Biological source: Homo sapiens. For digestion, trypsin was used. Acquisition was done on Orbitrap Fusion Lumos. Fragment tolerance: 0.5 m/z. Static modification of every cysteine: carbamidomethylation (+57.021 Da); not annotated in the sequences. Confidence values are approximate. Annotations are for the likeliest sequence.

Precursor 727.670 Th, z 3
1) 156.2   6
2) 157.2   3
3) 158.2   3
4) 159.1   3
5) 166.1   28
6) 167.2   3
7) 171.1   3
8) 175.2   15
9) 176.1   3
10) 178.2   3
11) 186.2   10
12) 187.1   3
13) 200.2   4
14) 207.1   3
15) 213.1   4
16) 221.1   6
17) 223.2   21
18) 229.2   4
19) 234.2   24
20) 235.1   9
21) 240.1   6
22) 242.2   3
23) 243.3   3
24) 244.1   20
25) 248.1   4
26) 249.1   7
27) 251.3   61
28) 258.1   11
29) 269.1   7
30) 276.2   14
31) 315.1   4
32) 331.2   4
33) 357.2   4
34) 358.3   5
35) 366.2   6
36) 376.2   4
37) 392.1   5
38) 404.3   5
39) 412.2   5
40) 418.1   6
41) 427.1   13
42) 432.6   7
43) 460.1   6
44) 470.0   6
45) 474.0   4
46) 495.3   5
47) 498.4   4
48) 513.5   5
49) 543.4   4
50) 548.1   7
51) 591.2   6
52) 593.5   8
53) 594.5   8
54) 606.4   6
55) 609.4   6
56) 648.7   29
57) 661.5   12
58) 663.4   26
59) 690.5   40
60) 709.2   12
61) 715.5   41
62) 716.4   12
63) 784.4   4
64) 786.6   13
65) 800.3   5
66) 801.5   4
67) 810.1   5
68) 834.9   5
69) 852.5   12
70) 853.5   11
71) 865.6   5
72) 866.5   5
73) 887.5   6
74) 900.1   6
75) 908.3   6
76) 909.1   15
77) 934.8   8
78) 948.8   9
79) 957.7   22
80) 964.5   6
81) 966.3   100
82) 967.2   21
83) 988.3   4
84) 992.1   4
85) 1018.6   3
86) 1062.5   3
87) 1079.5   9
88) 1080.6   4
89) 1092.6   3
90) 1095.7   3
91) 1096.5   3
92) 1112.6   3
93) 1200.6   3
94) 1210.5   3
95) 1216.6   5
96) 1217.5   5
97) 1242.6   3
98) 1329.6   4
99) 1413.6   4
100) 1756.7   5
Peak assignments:
175.2  y1 +R
404.3  y3 +ND
715.5  y6 +PTL
358.3  y6++
852.5  y7 +H
427.1  y7++
1095.7  y9 +KD
1242.6  y10 +F
786.6  y13++ +NSQ
966.3  y16++ +N(+0.98)ED
690.5  y17+++ +H
251.3  b2 +IH
495.3  b4 +N(+0.98)E
1329.6  b11
593.5  b15+++
158.2  y1-NH3
234.2  b2-NH3
223.2  a2
716.4  y6 13C
First choice: IHN(+0.98)EDNSQFKDHPTLNDR
Certainty: good, 90%
Other possibilities: IHNEDNSQ(+0.98)FKDHPTLNDR (speculative, 5%)
Mods: deamidation on N3
Monoisotopic mass: 2179.9883 Da
Backbone bonds with an ion: 10 of 17
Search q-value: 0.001
Source protein: Serine/threonine-protein kinase tousled-like 2 (TLK2, Q86UE8)
Order taken from the database: N3-E4, N6-Q8, K10-D11, P13-L15, N16-D17